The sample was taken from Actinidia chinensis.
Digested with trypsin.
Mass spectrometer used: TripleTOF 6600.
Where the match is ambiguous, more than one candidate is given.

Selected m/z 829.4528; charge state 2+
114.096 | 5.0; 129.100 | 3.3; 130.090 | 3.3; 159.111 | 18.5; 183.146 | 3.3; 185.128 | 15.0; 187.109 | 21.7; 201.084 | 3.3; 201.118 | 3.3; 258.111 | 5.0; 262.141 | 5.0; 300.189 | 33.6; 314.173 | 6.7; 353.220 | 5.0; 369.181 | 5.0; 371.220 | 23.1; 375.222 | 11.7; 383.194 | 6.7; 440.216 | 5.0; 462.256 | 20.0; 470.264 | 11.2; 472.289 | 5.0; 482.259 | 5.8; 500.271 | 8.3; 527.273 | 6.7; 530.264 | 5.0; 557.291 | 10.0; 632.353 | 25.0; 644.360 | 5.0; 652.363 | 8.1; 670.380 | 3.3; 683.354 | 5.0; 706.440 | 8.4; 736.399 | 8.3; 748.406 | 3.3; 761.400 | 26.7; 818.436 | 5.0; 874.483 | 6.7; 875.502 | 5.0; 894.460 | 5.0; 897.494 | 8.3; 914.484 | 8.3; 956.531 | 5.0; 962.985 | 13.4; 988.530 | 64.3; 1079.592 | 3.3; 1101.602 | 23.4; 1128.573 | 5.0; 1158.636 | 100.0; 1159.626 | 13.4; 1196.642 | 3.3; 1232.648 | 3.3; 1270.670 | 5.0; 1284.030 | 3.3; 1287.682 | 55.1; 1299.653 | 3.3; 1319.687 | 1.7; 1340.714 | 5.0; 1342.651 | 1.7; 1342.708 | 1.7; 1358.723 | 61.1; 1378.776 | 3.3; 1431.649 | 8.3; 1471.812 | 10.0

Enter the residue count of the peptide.
The peptide has 16 residues.

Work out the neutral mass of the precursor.
By the relation M = (m/z − 1.00728) × 2, M is 1656.891 Da.

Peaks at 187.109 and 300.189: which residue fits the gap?
A difference of 113.080 is observed; it matches leucine or isoleucine (L/I), residue mass 113.084.

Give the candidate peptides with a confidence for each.
#1 SVLAEGINIEGLSLDK (confident)

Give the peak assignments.
159.11	a2
185.13	LA internal
187.11	b2
262.14	y2
300.19	b3
314.17	LAE internal
353.22	b4-18
375.22	y3
462.26	y4
482.26	b5-18
500.27	b5
557.29	b6
632.35	y6
652.36	b7-18
670.38	b7
736.40	y14^2
761.40	y7
874.48	y8
897.49	b9
988.53	y9
1101.60	y10
1158.64	y11
1196.64	b12
1270.67	y12-17
1287.68	y12
1340.71	y13-18
1358.72	y13
1378.78	b14-18
1471.81	y14

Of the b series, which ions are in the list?
b2, b3, b5, b6, b7, b9 and b12.

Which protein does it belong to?
Eukaryotic translation initiation factor 3 subunit K (CEY00_Acc23419, A0A2R6Q5Q4), residues 142 to 157.

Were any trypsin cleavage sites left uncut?
Missed sites: 0.